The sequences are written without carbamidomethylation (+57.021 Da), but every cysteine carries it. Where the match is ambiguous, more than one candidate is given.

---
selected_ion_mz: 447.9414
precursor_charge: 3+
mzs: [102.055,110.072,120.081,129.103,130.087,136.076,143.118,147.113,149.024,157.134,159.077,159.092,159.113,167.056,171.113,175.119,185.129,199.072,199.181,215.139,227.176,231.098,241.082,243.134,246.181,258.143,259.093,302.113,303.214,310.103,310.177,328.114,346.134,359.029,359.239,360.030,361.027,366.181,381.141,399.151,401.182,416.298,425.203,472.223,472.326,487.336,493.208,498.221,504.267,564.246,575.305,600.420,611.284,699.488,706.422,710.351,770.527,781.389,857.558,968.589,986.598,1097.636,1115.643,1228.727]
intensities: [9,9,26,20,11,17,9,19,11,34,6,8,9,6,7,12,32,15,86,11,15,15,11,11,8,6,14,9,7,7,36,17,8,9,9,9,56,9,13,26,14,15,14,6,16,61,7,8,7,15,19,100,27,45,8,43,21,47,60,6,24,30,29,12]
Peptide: LIEESAVLALRK, 99%
PTMs: none
Share of listed intensity explained: 56%
Backbone bonds with an ion: 11 of 11
Protein: Intraflagellar transport protein IFT88, putative (Tb11.55.0006, Q386Y0)
Protein's organism: Trypanosoma brucei
Precursor neutral mass: 1340.802 Da
Annotated peaks:
immonium E: 102.055
y1-H2O: 129.103
y1-NH3: 130.087
int AV-CO: 143.118
y1: 147.113
int LA-CO: 157.134
int SA: 159.077
int AV: 171.113
int LA: 185.129
a2: 199.181
int IE-CO: 215.139
b2: 227.176
int EE-CO: 231.098
int EE-H2O: 241.082
int IE: 243.134
int SAV: 258.143
int EE: 259.093
y2: 303.214
y3: 416.298
y4: 487.336
y5: 600.420
y6: 699.488
y7: 770.527
y8: 857.558
y9-H2O: 968.589
y9: 986.598
y10-H2O: 1097.636
y10: 1115.643
y11: 1228.727

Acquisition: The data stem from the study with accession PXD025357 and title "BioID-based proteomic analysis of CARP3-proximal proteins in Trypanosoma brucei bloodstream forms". Organism of origin: Trypanosoma brucei. Conditions of this sample: material: cells; time: bloodstream form. The digesting enzyme was trypsin. Instrument used: Q Exactive. Note that fragments of known charge are reported as if singly charged.